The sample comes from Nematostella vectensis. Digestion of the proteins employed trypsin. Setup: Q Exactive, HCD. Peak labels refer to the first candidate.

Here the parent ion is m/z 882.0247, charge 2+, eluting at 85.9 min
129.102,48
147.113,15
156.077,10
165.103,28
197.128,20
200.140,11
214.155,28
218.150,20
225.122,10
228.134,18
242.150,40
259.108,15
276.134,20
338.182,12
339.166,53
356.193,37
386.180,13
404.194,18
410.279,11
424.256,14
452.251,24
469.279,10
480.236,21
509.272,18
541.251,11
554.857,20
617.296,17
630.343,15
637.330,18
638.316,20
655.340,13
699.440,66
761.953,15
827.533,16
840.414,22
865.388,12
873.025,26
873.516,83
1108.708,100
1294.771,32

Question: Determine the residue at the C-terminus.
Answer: Lysine (K).

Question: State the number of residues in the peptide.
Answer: Residue count: 17.

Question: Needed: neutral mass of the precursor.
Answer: Evaluating 2 × (m/z − 1.00728) gives 1762.035 Da.

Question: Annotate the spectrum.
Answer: 147.11 (y1); 218.15 (y2); 699.44 (y7); 827.53 (y8); 1108.71 (y11); 554.86 (y11++); 1294.77 (y13); 242.15 (b2); 356.19 (b3); 469.28 (b4); 655.34 (b6); 129.10 (y1-H2O); 200.14 (y2-H2O); 225.12 (b2-NH3); 338.18 (b3-H2O); 339.17 (b3-NH3); 452.25 (b4-NH3); 509.27 (b5-NH3); 637.33 (b6-H2O); 638.32 (b6-NH3); 214.16 (a2); 873.03 (p-H2O++); 873.52 (p-NH3++); 228.13 (internal-LN); 410.28 (internal-PALK)

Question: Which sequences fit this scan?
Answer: {"QLNLGEPALKPLGTIAK": 0.99}

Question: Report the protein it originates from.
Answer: Uncharacterized protein (NEMVEDRAFT_v1g217833, A7SUV6), residues 697 to 713.

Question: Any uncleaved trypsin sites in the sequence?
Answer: Zero missed sites.